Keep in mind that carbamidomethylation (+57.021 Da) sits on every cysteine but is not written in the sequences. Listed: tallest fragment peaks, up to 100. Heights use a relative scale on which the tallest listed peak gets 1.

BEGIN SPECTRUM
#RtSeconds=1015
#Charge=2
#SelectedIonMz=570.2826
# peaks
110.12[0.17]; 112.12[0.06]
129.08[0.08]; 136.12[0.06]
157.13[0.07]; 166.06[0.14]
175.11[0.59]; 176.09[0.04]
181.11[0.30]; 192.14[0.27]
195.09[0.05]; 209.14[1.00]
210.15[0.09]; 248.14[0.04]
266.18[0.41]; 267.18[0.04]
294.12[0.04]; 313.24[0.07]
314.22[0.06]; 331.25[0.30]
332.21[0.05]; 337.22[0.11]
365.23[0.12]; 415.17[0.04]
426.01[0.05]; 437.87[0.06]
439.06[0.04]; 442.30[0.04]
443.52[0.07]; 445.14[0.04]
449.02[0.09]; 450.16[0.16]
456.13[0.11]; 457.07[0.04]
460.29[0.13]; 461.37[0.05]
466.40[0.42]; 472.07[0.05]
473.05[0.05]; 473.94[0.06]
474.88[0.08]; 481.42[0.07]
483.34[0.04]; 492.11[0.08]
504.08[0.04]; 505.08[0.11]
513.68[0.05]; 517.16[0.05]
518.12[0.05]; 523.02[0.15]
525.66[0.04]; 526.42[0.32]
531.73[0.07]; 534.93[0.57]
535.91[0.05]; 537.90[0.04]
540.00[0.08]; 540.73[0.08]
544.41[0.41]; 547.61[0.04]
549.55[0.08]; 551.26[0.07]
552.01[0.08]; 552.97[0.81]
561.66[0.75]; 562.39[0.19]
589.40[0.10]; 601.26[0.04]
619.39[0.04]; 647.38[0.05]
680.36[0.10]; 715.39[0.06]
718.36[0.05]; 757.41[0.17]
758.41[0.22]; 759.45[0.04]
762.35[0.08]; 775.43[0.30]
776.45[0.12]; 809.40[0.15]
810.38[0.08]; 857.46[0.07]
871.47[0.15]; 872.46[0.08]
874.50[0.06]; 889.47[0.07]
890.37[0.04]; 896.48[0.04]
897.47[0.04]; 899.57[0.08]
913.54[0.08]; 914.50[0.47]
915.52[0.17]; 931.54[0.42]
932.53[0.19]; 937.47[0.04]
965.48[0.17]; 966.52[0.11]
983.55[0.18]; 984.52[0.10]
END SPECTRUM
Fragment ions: 175.11 -> y1+, 331.25 -> y2+, 460.29 -> y3+, 589.40 -> y4+, 718.36 -> y5+, 775.43 -> y6+, 874.50 -> y7+, 931.54 -> y8+, 466.40 -> y8++, 534.93 -> y9++, 209.14 -> b2+, 266.18 -> b3+, 365.23 -> b4+, 551.26 -> b6+, 680.36 -> b7+, 809.40 -> b8+, 965.48 -> b9+, 157.13 -> y1-H2O+, 313.24 -> y2-H2O+, 442.30 -> y3-H2O+, 757.41 -> y6-H2O+, 758.41 -> y6-NH3+, 857.46 -> y7-NH3+, 913.54 -> y8-H2O+, 914.50 -> y8-NH3+, 248.14 -> b3-H2O+, 181.11 -> a2+, 337.22 -> a4+, 937.47 -> a9+, 561.66 -> prec-H2O++, 110.12 -> imm. H, 461.37 -> y3+ isotope, 759.45 -> y6-NH3+ isotope, 776.45 -> y6+ isotope, 810.38 -> b8+ isotope, 915.52 -> y8-NH3+ isotope, 932.53 -> y8+ isotope, 966.52 -> b9+ isotope
Assignment: AHGVGEEERR (99%)
Elemental formula: C45H74N18O17 | Precursor error: +2.4 ppm | Intensity explained: 59% | Bonds covered: 9 of 9 | Protein match: Pyruvate, phosphate dikinase (Tb11.02.4150, Q385E1)

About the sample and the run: Material from Trypanosoma brucei was analysed. Experimental condition: strain: procyclic form 29-13; material: mitochondrial extract; extract: streptavidin pulldown of biotinylated proteins; genotype: RESC6-TurboID, RESC14 RNAi. The protein sample was treated with trypsin for digestion. Run on Orbitrap Fusion Lumos, fragmented with HCD. Low-resolution MS/MS; allow 0.5 m/z on fragment masses.